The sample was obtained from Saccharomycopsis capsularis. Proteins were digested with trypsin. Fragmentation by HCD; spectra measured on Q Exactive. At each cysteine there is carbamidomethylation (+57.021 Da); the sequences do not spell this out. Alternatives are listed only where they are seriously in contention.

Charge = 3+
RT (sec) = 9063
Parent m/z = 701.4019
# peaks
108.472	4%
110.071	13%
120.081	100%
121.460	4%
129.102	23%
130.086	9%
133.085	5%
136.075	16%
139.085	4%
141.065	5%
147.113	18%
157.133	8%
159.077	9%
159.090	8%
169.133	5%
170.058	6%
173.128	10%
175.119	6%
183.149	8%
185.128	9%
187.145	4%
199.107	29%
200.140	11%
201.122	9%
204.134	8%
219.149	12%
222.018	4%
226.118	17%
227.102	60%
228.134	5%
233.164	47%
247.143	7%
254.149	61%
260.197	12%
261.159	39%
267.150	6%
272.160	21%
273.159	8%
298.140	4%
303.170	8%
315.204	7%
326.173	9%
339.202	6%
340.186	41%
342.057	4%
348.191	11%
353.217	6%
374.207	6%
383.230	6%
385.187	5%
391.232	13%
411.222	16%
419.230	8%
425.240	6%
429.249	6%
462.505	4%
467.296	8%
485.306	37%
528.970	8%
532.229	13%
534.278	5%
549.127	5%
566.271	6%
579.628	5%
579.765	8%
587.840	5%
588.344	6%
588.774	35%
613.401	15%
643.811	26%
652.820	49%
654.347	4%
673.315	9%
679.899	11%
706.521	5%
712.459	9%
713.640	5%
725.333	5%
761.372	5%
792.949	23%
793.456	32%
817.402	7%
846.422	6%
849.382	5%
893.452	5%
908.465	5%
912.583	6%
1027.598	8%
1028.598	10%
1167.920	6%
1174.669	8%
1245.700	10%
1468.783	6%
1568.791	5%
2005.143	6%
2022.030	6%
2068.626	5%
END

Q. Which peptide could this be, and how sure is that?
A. ASLFVPELAFDSLVKPQIK
Confidence: confident, 99%

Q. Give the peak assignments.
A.
- imm(F), 120.08
- y1-H2O, 129.10
- y1-NH3, 130.09
- b2-H2O, 141.07
- y1, 147.11
- b2, 159.08
- b3-H2O, 254.15
- y2, 260.20
- b3, 272.16
- internal PQI, 339.20
- internal PEL, 340.19
- internal SLF, 348.19
- a4, 391.23
- internal PELA, 411.22
- b4, 419.23
- y4-H2O, 467.30
- y4, 485.31
- y10²⁺, 587.84
- y10²⁺ 13C, 588.34
- y5, 613.40
- internal PELAFD, 673.32
- y12²⁺, 679.90
- y6, 712.46
- y14²⁺, 792.95
- y14²⁺ 13C, 793.46
- y8, 912.58
- y9, 1027.60
- y9 13C, 1028.60
- y10, 1174.67
- y11, 1245.70

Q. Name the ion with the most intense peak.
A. Ion: imm(F). m/z: 120.081. Corresponds to the immonium ion of phenylalanine.

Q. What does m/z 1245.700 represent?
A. m/z 1245.700 is due to y11, that is, the last 11 residues (AFDSLVKPQIK), charge 1+.